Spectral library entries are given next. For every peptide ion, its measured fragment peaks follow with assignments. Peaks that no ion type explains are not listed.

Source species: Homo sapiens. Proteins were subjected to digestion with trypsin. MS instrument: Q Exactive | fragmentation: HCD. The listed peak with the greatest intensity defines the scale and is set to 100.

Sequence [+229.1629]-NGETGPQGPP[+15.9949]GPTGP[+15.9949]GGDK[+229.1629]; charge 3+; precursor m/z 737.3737
```
Masse 143.082 Int. 5 <int P[+15.9949]G-CO>
Masse 155.081 Int. 22 <int GP>
Masse 171.076 Int. 21 <int P[+15.9949]G>
Masse 211.108 Int. 5 <int PP[+15.9949]>
Masse 226.119 Int. 22 <int PQ>
Masse 230.170 Int. 43 <cleaved tag>
Masse 268.129 Int. 27 <int GPP[+15.9949]>
Masse 325.150 Int. 7 <int GPP[+15.9949]G>
Masse 344.213 Int. 16 <b1>
Masse 359.699 Int. 18 <y5++>
Masse 376.276 Int. 82 <y1>
Masse 401.234 Int. 7 <b2>
Masse 466.229 Int. 5 <int PP[+15.9949]GPT>
Masse 487.263 Int. 6 <y8++>
Masse 487.763 Int. 7 <y8++ 13C>
Masse 491.301 Int. 9 <y2>
Masse 502.282 Int. 16 <a3>
Masse 523.251 Int. 7 <int PP[+15.9949]GPTG>
Masse 530.278 Int. 44 <b3>
Masse 548.324 Int. 27 <y3>
Masse 572.295 Int. 19 <y10++>
Masse 603.327 Int. 5 <a4>
Masse 605.347 Int. 36 <y4>
Masse 613.314 Int. 5 <b4-H2O>
Masse 620.823 Int. 49 <y11++>
Masse 631.326 Int. 40 <b4>
Masse 660.355 Int. 5 <a5>
Masse 670.335 Int. 22 <b5-H2O>
Masse 688.347 Int. 100 <b5>
Masse 718.394 Int. 72 <y5>
Masse 775.414 Int. 64 <y6>
Masse 876.463 Int. 17 <y7>
Masse 885.460 Int. 35 <a7>
Masse 913.457 Int. 62 <b7>
Masse 952.478 Int. 7 <b8-H2O>
Masse 953.458 Int. 6 <b8-NH3>
Masse 970.479 Int. 75 <b8>
Masse 973.517 Int. 28 <y8>
Masse 1030.535 Int. 27 <y9>
Masse 1143.588 Int. 37 <y10>
```
P(correct): 0.90